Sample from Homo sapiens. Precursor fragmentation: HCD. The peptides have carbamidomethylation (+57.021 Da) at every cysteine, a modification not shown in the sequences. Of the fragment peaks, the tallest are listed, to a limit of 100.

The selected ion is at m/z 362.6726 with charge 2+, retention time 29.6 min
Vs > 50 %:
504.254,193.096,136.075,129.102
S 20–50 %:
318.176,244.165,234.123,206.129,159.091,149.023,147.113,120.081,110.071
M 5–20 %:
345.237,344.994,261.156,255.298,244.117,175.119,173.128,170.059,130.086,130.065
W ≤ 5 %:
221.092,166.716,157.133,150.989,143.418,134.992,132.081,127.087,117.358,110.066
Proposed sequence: GYWGNK
Match confidence: good, 90%
Precursor mass error: -4.7 ppm; Bonds covered: 4 of 5; Precursor neutral mass: 723.331 Da; Stretches of unproven order: G1-Y2
Peaks accounted for: y1-H2O at 129.102 | y1-NH3 at 130.086 | imm. Y at 136.075 | y1 at 147.113 | imm. W at 159.091 | a2 at 193.096 | b2 at 221.092 | y4-NH3^2 at 244.117 | y2 at 261.156 | y3 at 318.176 | y4 at 504.254